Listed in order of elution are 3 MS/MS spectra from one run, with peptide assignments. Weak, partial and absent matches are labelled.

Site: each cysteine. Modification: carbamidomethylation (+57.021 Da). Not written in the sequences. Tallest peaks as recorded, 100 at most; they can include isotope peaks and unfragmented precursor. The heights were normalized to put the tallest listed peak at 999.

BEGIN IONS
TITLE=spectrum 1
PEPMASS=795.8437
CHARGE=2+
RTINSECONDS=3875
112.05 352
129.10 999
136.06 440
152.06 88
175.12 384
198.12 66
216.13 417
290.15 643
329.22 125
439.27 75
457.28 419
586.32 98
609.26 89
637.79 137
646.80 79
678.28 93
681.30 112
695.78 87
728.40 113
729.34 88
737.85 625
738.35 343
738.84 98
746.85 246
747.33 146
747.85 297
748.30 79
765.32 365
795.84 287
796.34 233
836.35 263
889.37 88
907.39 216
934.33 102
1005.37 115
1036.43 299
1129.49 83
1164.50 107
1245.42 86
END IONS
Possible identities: {"LSKQEAASS[Phospho]FGDDR": 0.90, "LSKQEAAS[Phospho]SFGDDR": 0.10}
Molecular formula: C62H100N19O28P; Mass error: +0.4 ppm; Intensity explained: 57%; Organism: Caenorhabditis elegans
Assigned peaks (top candidate):
mz,ion
290.15,y2
457.28,b4
216.13,SK internal
175.12,y1
765.32,y7-H3PO4
1036.43,y10-H3PO4
795.84,p^2
836.35,y8-H3PO4
746.85,p-H3PO4^2
796.34,p^2+i
907.39,y9-H3PO4
329.22,b3
1005.37,y9
728.40,b7
1164.50,y11-H3PO4
934.33,y8
586.32,b5
678.28,y6-H3PO4
609.26,y5
695.78,y12^2
1245.42,y11-NH3
1129.49,b10
646.80,y12-H3PO4^2
439.27,b4-H2O
198.12,SK-H2O internal

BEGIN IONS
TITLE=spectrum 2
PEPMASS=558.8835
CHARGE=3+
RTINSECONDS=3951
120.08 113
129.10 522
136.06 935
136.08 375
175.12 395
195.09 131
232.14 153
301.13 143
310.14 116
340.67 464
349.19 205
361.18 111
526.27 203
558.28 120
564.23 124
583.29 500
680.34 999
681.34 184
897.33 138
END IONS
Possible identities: {"YHGHS[Phospho]MSDPGTSYR": 0.55, "YHGHSMS[Phospho]DPGTSYR": 0.30}
Organism: Caenorhabditis elegans
Assigned peaks (top candidate):
mz,ion
680.34,y6
583.29,y5
340.67,y6^2
175.12,y1
136.08,imm(Y)
526.27,y4
681.34,y6+i
301.13,b2
897.33,b8-H3PO4
195.09,HG internal
564.23,b5-H3PO4

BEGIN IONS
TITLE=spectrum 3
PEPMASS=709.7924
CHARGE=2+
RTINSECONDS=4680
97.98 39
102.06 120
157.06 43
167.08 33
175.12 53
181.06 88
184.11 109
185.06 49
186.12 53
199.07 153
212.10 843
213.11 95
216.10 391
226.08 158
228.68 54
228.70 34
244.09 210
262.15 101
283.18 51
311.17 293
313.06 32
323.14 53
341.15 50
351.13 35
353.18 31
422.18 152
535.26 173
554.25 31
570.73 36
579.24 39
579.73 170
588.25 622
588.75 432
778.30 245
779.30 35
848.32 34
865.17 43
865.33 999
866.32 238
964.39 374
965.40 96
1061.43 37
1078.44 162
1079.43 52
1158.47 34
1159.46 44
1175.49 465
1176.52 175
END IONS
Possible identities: {"NEPNVSY[Phospho]ICSR": 0.99}
Molecular formula: C55H88N17O23PS; Mass error: +0.4 ppm; Intensity explained: 86%; Organism: Caenorhabditis elegans
Assigned peaks:
mz,ion
865.33,y6
212.10,PN internal
588.25,y9^2
1175.49,y9
588.75,y9^2+i
216.10,a2
964.39,y7
311.17,PNV internal
778.30,y5
866.32,y6+i
244.09,b2
535.26,y4
579.73,y9-NH3^2
1078.44,y8
226.08,b2-H2O
422.18,y3
102.06,imm(E)
184.11,PN-CO internal
262.15,y2
965.40,y7+i
213.11,PN internal+i
175.12,y1
323.14,b3-H2O
341.15,b3
579.24,y9-H2O^2
779.30,y5+i
1158.47,y9-NH3
554.25,b5

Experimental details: The analysed material came from Caenorhabditis elegans. Conditions of this sample: material: whole animals, neuronal proteins labelled by TurboID; genotype: pkc-1(nj3) loss of function; pan-neuronal TurboID; time: young adult; extract: streptavidin-enriched proteins, phosphopeptides. Protease: trypsin. Which instrument and fragmentation? Q Exactive HF and HCD.